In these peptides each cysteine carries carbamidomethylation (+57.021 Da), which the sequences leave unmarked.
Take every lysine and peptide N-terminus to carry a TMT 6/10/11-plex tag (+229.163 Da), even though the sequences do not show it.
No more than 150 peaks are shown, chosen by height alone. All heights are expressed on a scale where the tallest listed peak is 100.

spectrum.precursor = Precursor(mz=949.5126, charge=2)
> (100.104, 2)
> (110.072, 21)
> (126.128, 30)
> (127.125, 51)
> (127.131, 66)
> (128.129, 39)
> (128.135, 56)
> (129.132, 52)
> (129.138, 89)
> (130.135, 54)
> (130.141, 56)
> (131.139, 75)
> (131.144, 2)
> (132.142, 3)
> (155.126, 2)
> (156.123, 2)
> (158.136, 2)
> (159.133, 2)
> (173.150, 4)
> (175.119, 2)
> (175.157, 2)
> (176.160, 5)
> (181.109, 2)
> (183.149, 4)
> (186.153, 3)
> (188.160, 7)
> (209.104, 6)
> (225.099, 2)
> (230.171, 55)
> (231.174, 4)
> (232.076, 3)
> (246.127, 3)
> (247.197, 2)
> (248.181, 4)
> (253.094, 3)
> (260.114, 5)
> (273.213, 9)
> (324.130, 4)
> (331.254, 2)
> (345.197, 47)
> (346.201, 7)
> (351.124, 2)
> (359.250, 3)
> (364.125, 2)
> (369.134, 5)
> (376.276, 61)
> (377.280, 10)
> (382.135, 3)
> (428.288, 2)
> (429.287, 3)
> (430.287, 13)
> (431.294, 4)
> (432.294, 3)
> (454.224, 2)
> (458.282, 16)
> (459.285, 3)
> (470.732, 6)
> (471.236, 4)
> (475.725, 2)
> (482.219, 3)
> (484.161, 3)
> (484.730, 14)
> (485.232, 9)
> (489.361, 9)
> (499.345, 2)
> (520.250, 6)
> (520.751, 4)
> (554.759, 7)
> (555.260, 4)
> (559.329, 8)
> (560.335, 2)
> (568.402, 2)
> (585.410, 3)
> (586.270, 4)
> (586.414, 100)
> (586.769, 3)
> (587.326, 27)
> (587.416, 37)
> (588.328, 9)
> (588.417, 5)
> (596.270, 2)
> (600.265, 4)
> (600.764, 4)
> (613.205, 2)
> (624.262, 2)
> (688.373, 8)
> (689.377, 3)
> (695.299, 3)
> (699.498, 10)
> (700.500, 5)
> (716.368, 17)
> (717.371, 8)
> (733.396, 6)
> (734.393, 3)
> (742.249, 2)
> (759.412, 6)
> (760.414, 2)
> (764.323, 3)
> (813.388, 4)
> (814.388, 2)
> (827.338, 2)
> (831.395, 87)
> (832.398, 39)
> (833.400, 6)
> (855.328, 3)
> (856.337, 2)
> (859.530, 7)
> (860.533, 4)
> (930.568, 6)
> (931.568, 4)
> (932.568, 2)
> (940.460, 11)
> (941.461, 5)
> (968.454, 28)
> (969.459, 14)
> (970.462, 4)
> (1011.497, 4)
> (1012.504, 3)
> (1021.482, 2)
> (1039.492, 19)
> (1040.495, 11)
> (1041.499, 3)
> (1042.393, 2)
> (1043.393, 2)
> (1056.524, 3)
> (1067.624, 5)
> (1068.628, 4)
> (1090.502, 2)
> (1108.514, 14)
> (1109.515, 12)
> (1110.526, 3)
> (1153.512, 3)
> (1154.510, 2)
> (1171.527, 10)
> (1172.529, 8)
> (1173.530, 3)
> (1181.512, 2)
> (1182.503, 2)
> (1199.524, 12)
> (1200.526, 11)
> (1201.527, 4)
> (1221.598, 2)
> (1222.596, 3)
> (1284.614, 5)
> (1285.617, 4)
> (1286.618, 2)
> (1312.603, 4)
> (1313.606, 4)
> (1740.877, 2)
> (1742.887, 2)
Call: DLEEDHACIPIK
Est. probability: 99%
Alternative assignments: none found
Backbone bonds with an ion: 11 of 11
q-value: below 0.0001
Source protein: Elongation factor 2 (Eef2, P58252)
Protein's organism: Mus musculus
Observed mass: 1897.011 Da
Order taken from the database: none
Peak labels:
y3 586.414
tag reporter 129.138
b5 831.395
tag reporter 131.139
tag reporter 127.131
y1 376.276
tag reporter 128.135
tag reporter 130.141
intact tag 230.171
tag reporter 130.135
tag reporter 129.132
tag reporter 127.125
b1 345.197
tag reporter 128.129
b5 M+1 832.398
y3 M+1 587.416
tag reporter 126.128
b6 968.454
b3 587.326
imm H 110.072
b7 1039.492
b4 716.368
b2 458.282
b6 M+1 969.459
b6 2+ 484.730
a2 430.287
b8 1199.524
b8 M+1 1200.526
a6 940.460
b7 M+1 1040.495
a8 1171.527
y1 M+1 377.280
y4 699.498
y2 489.361
b3 M+1 588.328
b6 2+ M+1 485.232
a4 688.373
a3 559.329
a8 M+1 1172.529
b4 M+1 717.371
y5 859.530
b1 M+1 346.201
y6 930.568
b5 M+2 833.400
b7 2+ 520.250
internal HA 209.104
a6 M+1 941.461
y7 1067.624
internal HAC 369.134
y4 M+1 700.500
a9 1284.614
y3 M+2 588.417
a2 M+1 431.294
a7 1011.497
intact tag M+1 231.174
b8 2+ 600.265
b8 2+ M+1 600.764
a9 M+1 1285.617
y6 M+1 931.568
b9 1312.603
b7 2+ M+1 520.751
b5-H2O 813.388
y5 M+1 860.533
b9 M+1 1313.606
b8 M+2 1201.527
y7 M+1 1068.628
internal DHA 324.130
b6 M+2 970.462
b2 M+1 459.285
internal HACI 482.219
internal DH 253.094
internal DHAC 484.161
a7 M+1 1012.504
a8 M+2 1173.530
internal AC 232.076
y1-NH3 359.250
a4 M+1 689.377
tag reporter M+1 132.142
a2 M+2 432.294
internal EDH 382.135
b7 M+2 1041.499
b7-H2O 1021.482
a3 M+1 560.335
internal EDH-H2O 364.125
b6-H2O 2+ 475.725
y3-H2O 568.402
internal DH-CO 225.099
y6 M+2 932.568
internal HA-CO 181.109
b5-H2O M+1 814.388
a9 M+2 1286.618
tag reporter 131.144
b8-H2O 1181.512

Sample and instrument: The analysed material came from Mus musculus. Sample details: material: skeletal muscle. Digestion of the proteins employed trypsin. The instrument used was Q Exactive HF.